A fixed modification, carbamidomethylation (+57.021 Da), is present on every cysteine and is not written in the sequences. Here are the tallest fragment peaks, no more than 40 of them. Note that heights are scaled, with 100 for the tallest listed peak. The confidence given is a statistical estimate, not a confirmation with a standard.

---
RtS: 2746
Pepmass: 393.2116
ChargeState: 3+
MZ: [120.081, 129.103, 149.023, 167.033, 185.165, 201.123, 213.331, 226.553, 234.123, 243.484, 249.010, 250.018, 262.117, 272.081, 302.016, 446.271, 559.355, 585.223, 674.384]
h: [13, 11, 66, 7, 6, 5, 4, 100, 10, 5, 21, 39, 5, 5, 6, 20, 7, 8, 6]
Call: NFELDLGGGKK (medium); else NFEIDLGGGKK (very low)
Fragment assignments (best match): 446.271 -> y(5), 120.081 -> imm F, 129.103 -> y(1)-H2O, 234.123 -> a(2), 559.355 -> y(6), 674.384 -> y(7), 262.117 -> b(2)

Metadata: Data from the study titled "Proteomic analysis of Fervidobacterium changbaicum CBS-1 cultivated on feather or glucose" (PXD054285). The sample under study is from Fervidobacterium changbaicum. Bead-beating protein extraction, short SDS-PAGE migration, single band excision, cysteine alkylation, trypsin digestion; Exploris 480 data-dependent acquisition, label-free spectral counting. Proteins were cut into peptides with trypsin. The data come from Orbitrap Exploris 480.